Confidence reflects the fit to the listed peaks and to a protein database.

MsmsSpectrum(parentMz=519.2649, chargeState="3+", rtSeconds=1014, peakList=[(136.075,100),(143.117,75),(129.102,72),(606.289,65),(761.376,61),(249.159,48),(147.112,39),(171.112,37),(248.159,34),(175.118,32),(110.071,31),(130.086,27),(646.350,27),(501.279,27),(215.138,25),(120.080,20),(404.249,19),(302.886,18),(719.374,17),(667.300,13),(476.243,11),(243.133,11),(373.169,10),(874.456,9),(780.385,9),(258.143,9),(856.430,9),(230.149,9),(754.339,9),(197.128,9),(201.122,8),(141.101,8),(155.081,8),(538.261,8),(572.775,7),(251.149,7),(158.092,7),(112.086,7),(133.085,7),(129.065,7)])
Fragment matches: y1 147.112; y6 606.289; y7 719.374; y8 856.430; b2 171.112; y1-H2O 129.102; y1-NH3 130.086; a2 143.117; imm H 110.071
First choice: AVLESAEHLPGSSMK
Estimated probability: 0.90
Modifications: none; Molecular formula: C66H110N18O23S; Calculated mass: 1554.7712 Da; Precursor mass error: +1.1 ppm; Cleavages seen: 5 of 14; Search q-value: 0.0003; Neutral mass: 1554.773 Da

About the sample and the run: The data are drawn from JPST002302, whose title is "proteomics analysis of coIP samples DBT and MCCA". Sample: Mus musculus. Conditions of this sample: treatment: anti-DBT antibody pull-down. The sample was digested using trypsin. MS2 spectra: HCD, acquired on Q Exactive.